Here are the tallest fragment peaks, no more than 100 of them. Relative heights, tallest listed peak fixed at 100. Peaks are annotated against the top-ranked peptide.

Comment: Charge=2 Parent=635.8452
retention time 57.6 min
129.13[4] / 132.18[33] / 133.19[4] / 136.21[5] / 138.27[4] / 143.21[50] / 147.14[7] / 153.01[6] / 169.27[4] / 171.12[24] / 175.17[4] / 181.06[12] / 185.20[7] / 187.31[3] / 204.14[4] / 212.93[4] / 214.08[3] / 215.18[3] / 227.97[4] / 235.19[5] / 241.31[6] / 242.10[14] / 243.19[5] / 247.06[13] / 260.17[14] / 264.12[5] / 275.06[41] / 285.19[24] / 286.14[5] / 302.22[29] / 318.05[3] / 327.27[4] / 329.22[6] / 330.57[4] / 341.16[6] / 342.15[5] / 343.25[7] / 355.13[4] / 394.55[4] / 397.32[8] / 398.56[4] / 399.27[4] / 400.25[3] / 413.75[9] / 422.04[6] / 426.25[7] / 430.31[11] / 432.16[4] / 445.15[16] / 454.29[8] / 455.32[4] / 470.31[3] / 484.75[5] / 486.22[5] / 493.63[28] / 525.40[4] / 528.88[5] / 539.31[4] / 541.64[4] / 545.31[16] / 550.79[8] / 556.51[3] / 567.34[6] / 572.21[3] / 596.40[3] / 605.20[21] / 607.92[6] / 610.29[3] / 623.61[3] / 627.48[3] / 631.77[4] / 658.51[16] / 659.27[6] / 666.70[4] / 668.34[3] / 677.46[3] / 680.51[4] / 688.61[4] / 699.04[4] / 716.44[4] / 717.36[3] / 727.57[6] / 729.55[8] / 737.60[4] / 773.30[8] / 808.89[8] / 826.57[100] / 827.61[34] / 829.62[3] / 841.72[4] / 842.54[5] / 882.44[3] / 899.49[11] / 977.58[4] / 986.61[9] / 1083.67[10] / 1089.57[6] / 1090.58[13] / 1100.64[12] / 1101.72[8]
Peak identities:
* 826.57 = y8
* 143.21 = a2
* 827.61 = y8 13C
* 285.19 = b3
* 171.12 = b2
* 658.51 = y6
* 445.15 = b4
* 545.31 = y5
* 260.17 = y2
* 1100.64 = y10
* 430.31 = y4
* 986.61 = y9
* 413.75 = y8(2+)
* 1101.72 = y10 13C
* 550.79 = y10(2+)
* 729.55 = y7
* 147.14 = y1
* 129.13 = y1-18
Putative peptide: AVNC(+57.02)PAIDGIIK [firm]
Modifications: carbamidomethylation on C4
Elemental formula: C55H95N15O17S
Precursor mass error: +0.6 ppm
Share of listed intensity explained: 40%
Backbone bonds with an ion: 9 of 11
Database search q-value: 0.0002
Organism: Methylorubrum extorquens

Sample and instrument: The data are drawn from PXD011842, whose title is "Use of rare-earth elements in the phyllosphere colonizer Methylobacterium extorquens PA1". The sample originates from Methylorubrum extorquens PA1. The protein sample was treated with trypsin for digestion. Fragmentation was carried out by HCD, with Orbitrap Fusion as the instrument. Fragments were measured at unit resolution, so match them within 0.5 m/z.